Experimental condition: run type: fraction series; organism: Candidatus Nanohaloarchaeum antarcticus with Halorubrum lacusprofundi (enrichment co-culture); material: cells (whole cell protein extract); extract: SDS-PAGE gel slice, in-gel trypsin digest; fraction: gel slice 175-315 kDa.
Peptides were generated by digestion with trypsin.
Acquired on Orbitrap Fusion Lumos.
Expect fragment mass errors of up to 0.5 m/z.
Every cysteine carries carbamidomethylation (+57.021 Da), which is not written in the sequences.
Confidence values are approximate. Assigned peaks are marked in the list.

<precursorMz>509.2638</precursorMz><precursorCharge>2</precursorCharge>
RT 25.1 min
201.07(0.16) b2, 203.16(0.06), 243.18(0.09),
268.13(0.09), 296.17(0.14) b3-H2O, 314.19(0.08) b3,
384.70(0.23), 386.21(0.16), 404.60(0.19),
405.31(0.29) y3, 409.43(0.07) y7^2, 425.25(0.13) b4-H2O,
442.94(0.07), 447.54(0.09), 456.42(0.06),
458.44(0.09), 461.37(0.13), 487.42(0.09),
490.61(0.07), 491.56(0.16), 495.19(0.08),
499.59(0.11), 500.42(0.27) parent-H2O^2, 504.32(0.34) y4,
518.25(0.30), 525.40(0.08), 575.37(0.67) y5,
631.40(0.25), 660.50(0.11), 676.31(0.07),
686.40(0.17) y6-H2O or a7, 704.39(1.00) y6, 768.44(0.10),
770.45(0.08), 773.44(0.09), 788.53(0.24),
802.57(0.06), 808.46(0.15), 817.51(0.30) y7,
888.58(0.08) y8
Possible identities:
1. EAIEAVTER - 0.85
2. EALEATLDR - 0.15
Chemical formula: C42H72N12O17
Theoretical neutral mass: 1016.5138 Da
Precursor mass error: -0.8 ppm
Share of listed intensity explained: 53%
Cleavages seen: 6 of 8
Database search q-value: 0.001
Neutral mass: 1016.513 Da
Order not fixed by the main ion series: T7-R9